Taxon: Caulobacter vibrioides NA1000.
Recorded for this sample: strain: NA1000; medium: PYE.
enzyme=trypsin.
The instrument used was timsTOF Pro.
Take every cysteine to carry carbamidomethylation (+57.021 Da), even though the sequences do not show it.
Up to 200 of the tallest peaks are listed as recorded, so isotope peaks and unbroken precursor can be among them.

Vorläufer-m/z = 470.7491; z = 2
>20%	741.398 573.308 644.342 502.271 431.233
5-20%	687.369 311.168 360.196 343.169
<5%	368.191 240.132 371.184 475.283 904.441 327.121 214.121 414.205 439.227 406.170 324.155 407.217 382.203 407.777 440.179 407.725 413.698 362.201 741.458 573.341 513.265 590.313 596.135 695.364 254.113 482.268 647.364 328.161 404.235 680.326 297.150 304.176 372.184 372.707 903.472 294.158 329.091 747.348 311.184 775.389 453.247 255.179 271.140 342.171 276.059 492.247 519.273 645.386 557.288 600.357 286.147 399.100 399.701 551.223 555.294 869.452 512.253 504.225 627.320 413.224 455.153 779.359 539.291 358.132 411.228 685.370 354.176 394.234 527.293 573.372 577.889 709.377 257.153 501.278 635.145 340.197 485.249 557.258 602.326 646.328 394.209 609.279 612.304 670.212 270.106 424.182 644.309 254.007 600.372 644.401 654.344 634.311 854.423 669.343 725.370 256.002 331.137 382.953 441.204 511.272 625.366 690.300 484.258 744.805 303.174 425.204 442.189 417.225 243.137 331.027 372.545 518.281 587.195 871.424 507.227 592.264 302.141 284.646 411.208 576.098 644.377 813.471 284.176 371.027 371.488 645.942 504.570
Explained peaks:
y3 +GAR 303.174
y4 +G 360.196
y5 +A 431.233
y6 +A 502.271
y7 +A 573.308
y8 +A 644.342
y9 +P 741.398
y11 +GA 869.452
b4 297.150
b5 +A 368.191
b6 +A 439.227
y3-17 286.147
y4-17 343.169
y5-17 414.205
y6-17 485.249
y8-17 627.320
a5 340.197
int(APA) 240.132
int(AAAG) 271.140
int(APAA) 311.168
int(PAAAA) 382.203
Peptide: AGAPAAAAGGAR (prob. 0.99)
Chemical formula: C38H65N15O13
Error: -5.3 ppm
Intensity explained: 68%
Source protein: Small ribosomal subunit protein bS18 (rpsR, B8GVN5)
Species: Caulobacter vibrioides
Neutral mass: 939.484 Da
Termini: one end was not made by the enzyme
Order not fixed by the main ion series: G2-A3, G10-R12